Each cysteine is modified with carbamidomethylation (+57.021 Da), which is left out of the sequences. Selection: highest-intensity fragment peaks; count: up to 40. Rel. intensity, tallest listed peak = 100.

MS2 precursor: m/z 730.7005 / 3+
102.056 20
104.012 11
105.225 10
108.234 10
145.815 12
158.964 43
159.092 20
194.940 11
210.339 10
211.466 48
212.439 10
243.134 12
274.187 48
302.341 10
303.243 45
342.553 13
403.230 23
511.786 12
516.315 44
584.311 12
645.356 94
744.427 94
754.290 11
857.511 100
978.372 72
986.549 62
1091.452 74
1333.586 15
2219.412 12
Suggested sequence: KDM[+15.9949]VDDEELLELVELEVR
Match probability: 99%
PTMs: oxidation on M3 | Matched intensity: 69% | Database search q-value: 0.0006 | From protein: Elongation factor Tu (tuf, P74227) | Precursor neutral mass: 2189.080 Da | Order not fixed by the main ion series: K1-E8, V17-R18
Peak annotations: 102.06 is E immonium | 243.13 is int EL | 274.19 is y2 | 403.23 is y3 | 516.32 is y4 | 645.36 is y5 | 744.43 is y6 | 857.51 is y7 | 978.37 is b8 | 986.55 is y8 | 1091.45 is b9 | 1333.59 is b11

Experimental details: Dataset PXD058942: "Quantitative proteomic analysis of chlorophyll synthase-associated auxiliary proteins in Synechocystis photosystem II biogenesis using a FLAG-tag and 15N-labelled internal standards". Sample source (organism): Synechocystis sp. PCC 6803. Sample conditions: strain: FLAG-ChlG/ΔchlG/ΔhliC; genotype: FLAG-tagged ChlG, chlG deletion, hliC knockout; material: thylakoid membranes; treatment: high light (300 µmol photons m-2 s-1); time: 2 h high light; medium: BG11; extract: anti-FLAG pulldown of FLAG-ChlG complexes. Peptides were generated by digestion with trypsin. MS/MS acquired on Q Exactive HF.